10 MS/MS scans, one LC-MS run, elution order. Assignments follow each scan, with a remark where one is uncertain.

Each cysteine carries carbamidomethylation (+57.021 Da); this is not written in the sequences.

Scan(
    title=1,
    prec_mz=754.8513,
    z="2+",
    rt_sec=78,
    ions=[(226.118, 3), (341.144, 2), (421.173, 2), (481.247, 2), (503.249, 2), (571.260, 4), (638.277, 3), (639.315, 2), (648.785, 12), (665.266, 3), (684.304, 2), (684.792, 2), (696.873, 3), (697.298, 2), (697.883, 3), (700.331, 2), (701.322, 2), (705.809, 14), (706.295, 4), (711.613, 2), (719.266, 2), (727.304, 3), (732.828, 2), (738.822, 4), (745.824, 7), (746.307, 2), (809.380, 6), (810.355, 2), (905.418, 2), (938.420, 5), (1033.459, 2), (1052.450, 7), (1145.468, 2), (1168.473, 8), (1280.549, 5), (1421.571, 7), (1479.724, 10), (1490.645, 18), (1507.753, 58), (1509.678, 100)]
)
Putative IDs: {"VNKDNEGFQESNK": "80%"}
Neutral mass: 1507.688 Da
Matched peaks:
  809.380 y_7+
  938.420 y_8+
  1052.450 y_9+
  700.331 b_6+

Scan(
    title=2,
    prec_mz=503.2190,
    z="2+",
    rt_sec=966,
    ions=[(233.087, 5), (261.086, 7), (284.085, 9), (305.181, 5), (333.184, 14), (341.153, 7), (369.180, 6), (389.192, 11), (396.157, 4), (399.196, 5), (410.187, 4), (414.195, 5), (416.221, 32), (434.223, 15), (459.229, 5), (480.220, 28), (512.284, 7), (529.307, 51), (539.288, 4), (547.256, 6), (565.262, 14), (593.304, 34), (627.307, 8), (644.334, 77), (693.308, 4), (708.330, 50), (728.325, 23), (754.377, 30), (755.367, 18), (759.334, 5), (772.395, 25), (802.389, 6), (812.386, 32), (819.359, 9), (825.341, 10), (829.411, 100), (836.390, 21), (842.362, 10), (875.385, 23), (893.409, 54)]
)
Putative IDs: {"YNYMEGTK": "95%"}
PTMs: none; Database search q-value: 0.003; Neutral mass: 1004.423 Da
Matched peaks:
  305.181 y_3+
  434.223 y_4+
  565.262 y_5+
  728.325 y_6+
  842.362 y_7+
  547.256 y_5-H2O+
  825.341 y_7-NH3+
  261.086 b_2-NH3+

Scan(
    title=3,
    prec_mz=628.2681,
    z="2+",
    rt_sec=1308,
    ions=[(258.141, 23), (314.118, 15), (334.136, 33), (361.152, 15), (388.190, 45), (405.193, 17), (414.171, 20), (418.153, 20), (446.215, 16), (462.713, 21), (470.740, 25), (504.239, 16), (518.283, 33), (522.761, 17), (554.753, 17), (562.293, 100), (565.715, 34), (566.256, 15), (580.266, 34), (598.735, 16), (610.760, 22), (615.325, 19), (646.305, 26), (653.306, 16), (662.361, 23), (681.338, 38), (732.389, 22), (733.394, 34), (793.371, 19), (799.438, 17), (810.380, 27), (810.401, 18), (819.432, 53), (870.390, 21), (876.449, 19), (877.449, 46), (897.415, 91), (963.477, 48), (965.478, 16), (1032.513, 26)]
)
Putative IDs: {"DDQSEYIEEK": "95%"}
PTMs: none; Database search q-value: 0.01; Source protein: Heat shock protein HSP 90-beta (hsp90ab1, A0A6P6RMB6); Neutral mass: 1254.522 Da
Matched peaks:
  405.193 y_3+
  518.283 y_4+
  681.338 y_5+
  810.380 y_6+
  897.415 y_7+
  258.141 y_2-H2O+
  504.239 y_8-H2O++

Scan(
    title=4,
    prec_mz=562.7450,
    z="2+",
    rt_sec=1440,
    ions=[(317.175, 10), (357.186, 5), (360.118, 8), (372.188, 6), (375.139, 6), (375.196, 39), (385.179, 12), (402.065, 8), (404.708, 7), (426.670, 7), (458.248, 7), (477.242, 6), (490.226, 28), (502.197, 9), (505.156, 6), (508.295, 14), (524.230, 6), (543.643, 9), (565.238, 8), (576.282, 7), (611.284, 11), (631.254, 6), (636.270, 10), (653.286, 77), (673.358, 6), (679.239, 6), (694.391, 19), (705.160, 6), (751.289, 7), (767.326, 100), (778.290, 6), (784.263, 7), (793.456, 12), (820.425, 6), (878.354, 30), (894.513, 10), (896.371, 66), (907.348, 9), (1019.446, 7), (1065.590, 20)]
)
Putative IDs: {"DLENYDAER": "98%"}
PTMs: none; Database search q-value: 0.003; Neutral mass: 1123.475 Da
Matched peaks:
  375.196 y_3+
  490.226 y_4+
  653.286 y_5+
  767.326 y_6+
  896.371 y_7+
  357.186 y_3-H2O+
  636.270 y_5-NH3+
  878.354 y_7-H2O+

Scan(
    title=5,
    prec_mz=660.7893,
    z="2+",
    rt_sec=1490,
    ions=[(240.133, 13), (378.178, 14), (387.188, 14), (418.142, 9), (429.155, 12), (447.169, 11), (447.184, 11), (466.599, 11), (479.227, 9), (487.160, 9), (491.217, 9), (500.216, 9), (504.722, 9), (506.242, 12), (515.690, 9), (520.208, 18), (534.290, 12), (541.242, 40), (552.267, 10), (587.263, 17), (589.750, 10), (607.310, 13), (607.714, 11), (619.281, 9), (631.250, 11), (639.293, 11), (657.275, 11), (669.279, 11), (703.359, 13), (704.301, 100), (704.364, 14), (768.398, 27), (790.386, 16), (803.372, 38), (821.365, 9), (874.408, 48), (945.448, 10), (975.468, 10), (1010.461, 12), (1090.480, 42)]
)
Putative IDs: {"NCTAAPSPSSESL": "80%"}
Neutral mass: 1319.564 Da
Matched peaks:
  619.281 y_6+
  803.372 y_8+
  874.408 y_9+
  945.448 y_10+
  447.169 b_4+
  429.155 b_4-H2O+

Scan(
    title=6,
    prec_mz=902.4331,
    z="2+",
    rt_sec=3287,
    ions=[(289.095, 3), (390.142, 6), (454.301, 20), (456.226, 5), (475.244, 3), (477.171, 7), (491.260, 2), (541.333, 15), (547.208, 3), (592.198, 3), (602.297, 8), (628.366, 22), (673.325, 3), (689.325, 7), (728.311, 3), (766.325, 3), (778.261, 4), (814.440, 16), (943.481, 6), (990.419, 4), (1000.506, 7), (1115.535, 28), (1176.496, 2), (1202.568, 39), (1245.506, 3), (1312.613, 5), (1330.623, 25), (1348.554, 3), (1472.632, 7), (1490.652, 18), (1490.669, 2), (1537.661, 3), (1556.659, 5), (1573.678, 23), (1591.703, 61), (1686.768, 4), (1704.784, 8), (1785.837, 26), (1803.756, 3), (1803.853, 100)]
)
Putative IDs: {"VITCQSNGEWSSPLPK with an M+1 precursor": "90%"}
PTMs: only the fixed ones; Neutral mass: 1802.852 Da (M+1 peak)
Matched peaks:
  454.301 y_4+
  541.333 y_5+
  628.366 y_6+
  814.440 y_7+
  943.481 y_8+
  1000.506 y_9+
  602.297 b_5+
  689.325 b_6+
  1312.613 y_12-NH3+
  1472.632 y_13-NH3+
  1573.678 y_14-NH3+
  1686.768 y_15-NH3+
  456.226 b_4-H2O+
  1245.506 b_11-NH3+
  390.142 TCQ internal
  477.171 TCQS internal

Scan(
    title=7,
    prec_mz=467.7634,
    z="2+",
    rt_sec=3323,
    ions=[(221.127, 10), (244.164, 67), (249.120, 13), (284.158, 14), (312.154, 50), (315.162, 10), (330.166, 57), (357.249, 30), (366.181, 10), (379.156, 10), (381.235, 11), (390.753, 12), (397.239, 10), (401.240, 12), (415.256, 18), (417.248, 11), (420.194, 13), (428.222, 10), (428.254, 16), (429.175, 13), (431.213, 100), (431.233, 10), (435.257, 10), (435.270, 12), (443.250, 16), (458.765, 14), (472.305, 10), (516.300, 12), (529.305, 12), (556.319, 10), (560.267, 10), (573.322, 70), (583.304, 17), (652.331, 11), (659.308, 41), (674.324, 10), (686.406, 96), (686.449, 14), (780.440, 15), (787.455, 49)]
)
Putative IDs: {"FTLTDLPK": "85%"}
PTMs: none; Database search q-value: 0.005; Source protein: Alpha-2-macroglobulin-like isoform X1 (LOC113115114, A0A6P6R097); Neutral mass: 933.512 Da
Matched peaks:
  244.164 y_2+
  357.249 y_3+
  573.322 y_5+
  686.406 y_6+
  787.455 y_7+
  249.120 b_2+
  560.267 b_5-H2O+
  221.127 a_2+
  312.154 LTD-H2O internal
  330.166 LTD internal
  431.213 TLTD internal
  443.250 LTDL internal

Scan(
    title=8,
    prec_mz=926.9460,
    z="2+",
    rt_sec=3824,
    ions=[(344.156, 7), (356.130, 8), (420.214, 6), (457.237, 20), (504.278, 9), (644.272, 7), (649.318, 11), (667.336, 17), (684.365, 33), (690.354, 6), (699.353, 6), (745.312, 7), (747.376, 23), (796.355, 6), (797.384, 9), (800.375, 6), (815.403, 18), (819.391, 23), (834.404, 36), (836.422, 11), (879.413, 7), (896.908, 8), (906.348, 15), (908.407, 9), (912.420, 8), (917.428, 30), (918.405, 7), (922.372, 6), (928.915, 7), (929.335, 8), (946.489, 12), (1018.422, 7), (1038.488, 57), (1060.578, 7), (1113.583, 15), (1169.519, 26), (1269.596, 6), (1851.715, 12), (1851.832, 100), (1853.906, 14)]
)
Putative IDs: {"NTQIQVMPAGGETTMFK": "90%"}
PTMs: none; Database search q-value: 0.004; Source protein: Macrophage-capping protein (LOC113050662, A0A6P6KCQ1); Neutral mass: 1851.877 Da
Matched peaks:
  1038.488 y_10+
  1169.519 y_11+
  819.391 y_15++
  344.156 b_3+
  457.237 b_4+
  684.365 b_6+
  815.403 b_7+
  796.355 y_7-NH3+
  667.336 b_6-NH3+
  797.384 b_7-H2O+

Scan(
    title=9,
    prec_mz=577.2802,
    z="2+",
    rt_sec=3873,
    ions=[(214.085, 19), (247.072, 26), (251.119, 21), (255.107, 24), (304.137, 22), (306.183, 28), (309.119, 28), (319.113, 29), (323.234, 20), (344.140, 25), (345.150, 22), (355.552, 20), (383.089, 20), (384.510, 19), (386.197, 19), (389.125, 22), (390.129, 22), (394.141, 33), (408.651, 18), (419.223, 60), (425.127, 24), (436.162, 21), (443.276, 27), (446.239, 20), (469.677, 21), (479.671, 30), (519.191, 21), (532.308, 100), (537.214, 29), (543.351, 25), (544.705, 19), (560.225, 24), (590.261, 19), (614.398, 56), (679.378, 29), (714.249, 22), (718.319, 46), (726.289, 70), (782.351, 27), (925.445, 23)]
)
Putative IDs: {"DLDMFINASK": "90%"}
PTMs: none; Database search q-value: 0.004; Neutral mass: 1152.546 Da
Matched peaks:
  419.223 y_4+
  532.308 y_5+
  679.378 y_6+
  925.445 y_8+
  344.140 b_3+
  394.141 DMF internal
  446.239 FINA internal

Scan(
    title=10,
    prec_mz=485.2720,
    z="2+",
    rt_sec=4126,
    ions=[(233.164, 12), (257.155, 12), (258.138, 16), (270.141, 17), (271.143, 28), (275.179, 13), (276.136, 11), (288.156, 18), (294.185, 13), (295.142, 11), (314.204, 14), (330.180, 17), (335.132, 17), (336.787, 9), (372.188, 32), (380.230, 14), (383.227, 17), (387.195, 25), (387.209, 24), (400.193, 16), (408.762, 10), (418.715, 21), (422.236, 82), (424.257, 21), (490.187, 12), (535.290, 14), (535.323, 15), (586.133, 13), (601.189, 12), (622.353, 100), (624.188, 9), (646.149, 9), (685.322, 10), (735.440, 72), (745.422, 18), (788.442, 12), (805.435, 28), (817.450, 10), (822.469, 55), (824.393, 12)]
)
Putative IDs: {"FSLSLFQK": "95%"}
PTMs: none; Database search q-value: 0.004; Neutral mass: 968.529 Da
Matched peaks:
  422.236 y_3+
  535.323 y_4+
  622.353 y_5+
  735.440 y_6+
  822.469 y_7+
  330.180 b_3-H2O+
  276.136 FQ internal
  288.156 SLS internal
  314.204 LSL internal

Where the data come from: Proteolytic enzyme: trypsin. Measurements were performed with timsTOF Pro as the instrument.